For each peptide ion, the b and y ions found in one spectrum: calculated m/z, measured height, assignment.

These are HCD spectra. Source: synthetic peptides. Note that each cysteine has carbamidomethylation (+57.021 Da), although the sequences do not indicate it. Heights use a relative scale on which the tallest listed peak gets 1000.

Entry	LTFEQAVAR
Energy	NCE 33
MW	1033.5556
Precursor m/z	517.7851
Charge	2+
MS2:
- [175.119,161] y1
- [215.139,190] b2
- [246.156,144] y2
- [272.664,10] y5++
- [337.185,8] y6++
- [345.224,108] y3
- [410.719,44] y7++
- [416.262,323] y4
- [461.243,13] y8++
- [491.250,13] b4
- [544.320,590] y5
- [673.363,622] y6
- [820.431,1000] y7
- [921.479,321] y8

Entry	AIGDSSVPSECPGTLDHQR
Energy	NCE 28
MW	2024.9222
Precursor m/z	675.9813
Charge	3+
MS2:
- [175.119,13] y1
- [185.128,142] b2
- [220.622,3] y3++
- [242.150,29] b3
- [303.178,18] y2
- [334.677,2] y5++
- [357.177,39] b4
- [385.201,2] y6++
- [413.712,2] y7++
- [440.236,53] y3
- [444.209,20] b5
- [462.238,42] y8++
- [531.241,13] b6
- [542.254,40] y9++
- [555.263,29] y4
- [606.775,21] y10++
- [630.309,28] b7
- [650.291,35] y11++
- [668.347,25] y5
- [698.817,1000] y12++
- [748.352,92] y13++
- [769.395,13] y6
- [791.868,50] y14++
- [826.417,27] y7
- [835.384,91] y15++
- [892.897,32] y16++
- [921.408,349] y17++
- [923.469,180] y8
- [1083.500,48] y9
- [1212.543,12] y10
- [1299.575,15] y11
- [1396.627,134] y12

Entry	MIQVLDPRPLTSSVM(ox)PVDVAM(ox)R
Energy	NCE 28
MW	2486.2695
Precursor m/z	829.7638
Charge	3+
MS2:
- [175.119,59] y1
- [245.132,158] b2
- [373.190,391] b3
- [402.208,74] y7++
- [472.259,170] b4
- [475.725,117] y8++
- [492.260,48] y4
- [525.260,33] y9++
- [585.343,54] b5
- [607.287,60] y5
- [700.370,65] b6
- [706.355,32] y6
- [803.408,489] y7
- [845.934,51] y15++
- [894.461,1000] y16++
- [950.443,135] y8
- [951.974,59] y17++
- [1008.516,160] y18++
- [1058.050,172] y19++
- [1122.080,139] y20++

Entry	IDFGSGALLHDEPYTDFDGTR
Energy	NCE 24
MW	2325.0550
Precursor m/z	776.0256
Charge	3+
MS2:
- [175.119,157] y1
- [229.118,748] b2
- [333.188,176] y3
- [376.187,162] b3
- [433.208,90] b4
- [448.215,82] y4
- [536.241,351] y9++
- [595.283,182] y5
- [628.301,67] b12++
- [710.310,152] y6
- [726.805,110] y12++
- [761.383,552] b8
- [783.347,109] y13++
- [811.358,271] y7
- [839.889,163] y14++
- [874.467,246] b9
- [903.918,411] y16++
- [947.434,468] y17++
- [975.945,823] y18++
- [1049.479,1000] y19++
- [1071.474,174] y9
- [1106.993,465] y20++
- [1255.595,97] b12

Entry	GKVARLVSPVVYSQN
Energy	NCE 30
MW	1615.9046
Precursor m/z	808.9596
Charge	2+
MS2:
- [133.061,150] y1
- [186.124,87] b2
- [261.119,426] y2
- [285.192,39] b3
- [348.151,388] y3
- [356.229,19] b4
- [406.261,16] b8++
- [454.787,99] b9++
- [504.322,406] b10++
- [511.215,335] y4
- [512.330,55] b5
- [553.856,673] b11++
- [610.283,107] y5
- [625.414,57] b6
- [635.388,365] b12++
- [678.904,188] b13++
- [724.483,452] b7
- [742.933,99] b14++
- [806.404,163] y7
- [811.515,275] b8
- [893.436,60] y8
- [1007.636,503] b10
- [1106.704,1000] b11
- [1269.768,514] b12
- [1332.727,41] y12
- [1356.800,175] b13
- [1431.795,30] y13

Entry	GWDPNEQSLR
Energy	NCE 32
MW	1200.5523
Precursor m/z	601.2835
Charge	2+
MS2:
- [175.119,82] y1
- [244.108,349] b2
- [288.203,24] y2
- [359.135,99] b3
- [373.693,4] y6++
- [375.235,89] y3
- [422.220,446] y7++
- [479.733,48] y8++
- [503.294,109] y4
- [632.336,100] y5
- [746.379,153] y6
- [843.432,1000] y7
- [958.459,317] y8

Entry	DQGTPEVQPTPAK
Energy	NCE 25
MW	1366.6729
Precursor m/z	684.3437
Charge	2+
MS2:
- [147.113,12] y1
- [218.150,4] y2
- [244.093,397] b2
- [301.114,158] b3
- [315.203,108] y3
- [402.162,481] b4
- [416.250,7] y4
- [483.766,167] y9++
- [499.215,3] b5
- [513.303,146] y5
- [534.290,30] y10++
- [562.801,7] y11++
- [626.830,8] y12++
- [628.257,8] b6
- [641.362,53] y6
- [727.326,24] b7
- [740.430,34] y7
- [855.384,24] b8
- [869.473,19] y8
- [952.437,1] b9
- [966.525,1000] y9
- [1053.485,14] b10
- [1067.573,38] y10
- [1124.595,190] y11
- [1221.575,2] b12